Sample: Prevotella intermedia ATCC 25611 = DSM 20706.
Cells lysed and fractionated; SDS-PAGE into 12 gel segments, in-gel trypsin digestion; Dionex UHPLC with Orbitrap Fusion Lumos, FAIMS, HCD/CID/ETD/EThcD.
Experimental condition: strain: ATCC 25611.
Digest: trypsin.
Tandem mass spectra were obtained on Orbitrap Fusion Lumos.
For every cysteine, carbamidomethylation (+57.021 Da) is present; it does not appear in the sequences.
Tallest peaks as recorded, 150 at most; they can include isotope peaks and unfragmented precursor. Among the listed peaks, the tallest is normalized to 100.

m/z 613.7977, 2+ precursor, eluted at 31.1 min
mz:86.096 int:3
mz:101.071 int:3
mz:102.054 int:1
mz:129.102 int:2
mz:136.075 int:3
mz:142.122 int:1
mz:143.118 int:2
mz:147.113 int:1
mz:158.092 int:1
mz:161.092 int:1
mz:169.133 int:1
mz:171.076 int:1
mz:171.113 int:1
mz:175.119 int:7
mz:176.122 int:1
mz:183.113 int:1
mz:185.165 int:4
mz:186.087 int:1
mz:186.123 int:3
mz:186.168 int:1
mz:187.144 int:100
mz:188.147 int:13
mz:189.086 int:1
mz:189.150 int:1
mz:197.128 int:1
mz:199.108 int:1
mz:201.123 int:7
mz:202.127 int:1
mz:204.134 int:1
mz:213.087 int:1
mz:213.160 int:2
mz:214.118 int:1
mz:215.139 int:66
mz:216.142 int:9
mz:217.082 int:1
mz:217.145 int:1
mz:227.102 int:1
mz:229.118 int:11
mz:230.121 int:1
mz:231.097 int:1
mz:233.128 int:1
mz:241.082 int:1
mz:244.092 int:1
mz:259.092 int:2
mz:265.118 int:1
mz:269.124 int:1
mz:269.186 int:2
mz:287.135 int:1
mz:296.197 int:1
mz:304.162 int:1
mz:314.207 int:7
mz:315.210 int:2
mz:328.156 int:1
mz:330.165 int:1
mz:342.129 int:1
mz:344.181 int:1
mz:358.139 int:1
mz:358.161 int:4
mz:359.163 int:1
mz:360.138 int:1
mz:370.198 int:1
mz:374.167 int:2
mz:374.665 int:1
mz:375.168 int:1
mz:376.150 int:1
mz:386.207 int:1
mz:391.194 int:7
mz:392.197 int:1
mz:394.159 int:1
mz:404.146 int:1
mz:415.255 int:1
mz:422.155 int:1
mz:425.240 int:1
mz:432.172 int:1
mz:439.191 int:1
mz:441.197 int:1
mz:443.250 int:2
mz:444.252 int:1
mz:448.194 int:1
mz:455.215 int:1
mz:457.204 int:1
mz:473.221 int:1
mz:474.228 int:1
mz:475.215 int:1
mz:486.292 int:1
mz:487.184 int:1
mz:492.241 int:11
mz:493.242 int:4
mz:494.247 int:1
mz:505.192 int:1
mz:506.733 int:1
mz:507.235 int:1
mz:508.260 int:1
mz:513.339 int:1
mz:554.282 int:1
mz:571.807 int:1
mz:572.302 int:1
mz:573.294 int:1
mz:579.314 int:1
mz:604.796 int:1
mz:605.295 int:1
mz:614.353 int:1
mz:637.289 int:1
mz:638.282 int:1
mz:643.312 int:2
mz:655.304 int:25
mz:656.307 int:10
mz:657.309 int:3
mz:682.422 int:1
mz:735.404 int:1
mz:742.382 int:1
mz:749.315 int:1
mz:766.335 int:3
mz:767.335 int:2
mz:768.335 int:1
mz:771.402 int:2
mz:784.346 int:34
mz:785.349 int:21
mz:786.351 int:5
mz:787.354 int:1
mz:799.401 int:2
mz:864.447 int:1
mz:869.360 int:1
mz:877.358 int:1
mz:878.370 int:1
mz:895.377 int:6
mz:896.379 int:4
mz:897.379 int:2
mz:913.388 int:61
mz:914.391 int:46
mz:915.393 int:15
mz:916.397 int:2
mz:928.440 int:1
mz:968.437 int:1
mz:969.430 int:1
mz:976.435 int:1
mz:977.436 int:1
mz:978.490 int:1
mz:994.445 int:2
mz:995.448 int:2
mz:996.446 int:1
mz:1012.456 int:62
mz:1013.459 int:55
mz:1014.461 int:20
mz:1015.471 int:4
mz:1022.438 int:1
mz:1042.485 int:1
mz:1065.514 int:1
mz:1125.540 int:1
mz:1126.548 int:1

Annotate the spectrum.
m/z 187.144: a2
m/z 215.139: b2
m/z 1012.456: y8
m/z 913.388: y7
m/z 1013.459: y8 iso1
m/z 914.391: y7 iso1
m/z 784.346: y6
m/z 655.304: y5
m/z 785.349: y6 iso1
m/z 1014.461: y8 iso2
m/z 915.393: y7 iso2
m/z 188.147: a2 iso1
m/z 229.118: int(VE)
m/z 492.241: y4
m/z 656.307: y5 iso1
m/z 216.142: b2 iso1
m/z 201.123: int(VE-CO)
m/z 175.119: y1
m/z 391.194: y3
m/z 314.207: b3
m/z 895.377: y7-H2O
m/z 786.351: y6 iso2
m/z 896.379: y7-H2O iso1
m/z 1015.471: y8 iso3
m/z 185.165: int(LV-CO)
m/z 358.161: int(VEE)
m/z 493.242: y4 iso1
m/z 766.335: y6-H2O
m/z 86.096: imm L/I
m/z 657.309: y5 iso2
m/z 136.075: imm Y
m/z 916.397: y7 iso3
m/z 443.250: b4
m/z 259.092: int(EE)
m/z 213.160: int(LV)
m/z 315.210: b3 iso1
m/z 897.379: y7-H2O iso2
m/z 374.167: y3-NH3
m/z 994.445: y8-H2O
m/z 767.335: y6-H2O iso1
m/z 304.162: y2
m/z 230.121: int(VE) iso1
m/z 392.197: y3 iso1
m/z 1125.540: y9
m/z 475.215: y4-NH3
m/z 231.097: int(EE-CO)
m/z 1126.548: y9 iso1
m/z 189.150: a2 iso2
m/z 197.128: b2-H2O
m/z 638.282: y5-NH3
m/z 287.135: y2-NH3
m/z 241.082: int(EE-H2O)
m/z 444.252: b4 iso1
m/z 296.197: b3-H2O
m/z 161.092: int(TS-CO)
m/z 202.127: int(VE-CO) iso1
m/z 787.354: y6 iso3
m/z 102.054: imm E
m/z 189.086: int(TS)
m/z 158.092: y1-NH3
m/z 415.255: a4
m/z 217.145: b2 iso2
m/z 217.082: int(SE)
m/z 265.118: int(YT)
m/z 494.247: y4 iso2
m/z 376.150: int(EYT-H2O)
m/z 605.295: p-H2O++ iso1
m/z 394.159: int(EYT)
m/z 637.289: y5-H2O
m/z 604.796: p-H2O++
m/z 359.163: int(VEE) iso1
m/z 176.122: y1 iso1
m/z 507.235: y8++ iso1
m/z 506.733: y8++
m/z 425.240: b4-H2O
m/z 422.155: int(EEY)
m/z 768.335: y6-H2O iso2
m/z 171.076: int(TS-H2O)
m/z 186.168: int(LV-CO) iso1
m/z 375.168: y3-NH3 iso1
m/z 404.146: int(EEY-H2O)
m/z 474.228: y4-H2O
m/z 554.282: b5-H2O
m/z 448.194: y7-H2O++
m/z 328.156: y5++

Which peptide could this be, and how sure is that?
  TLVEEYTSER - 99%

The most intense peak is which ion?
m/z 187.144 is labelled a2, which refers to the first 2 residues (TL), charge 1+, minus CO.

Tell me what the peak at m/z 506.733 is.
The peak at m/z 506.733 is y8++: the last 8 residues (VEEYTSER), charge 2+.

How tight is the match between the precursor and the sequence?
The error is -1.5 ppm, given a calculated m/z of 613.7986.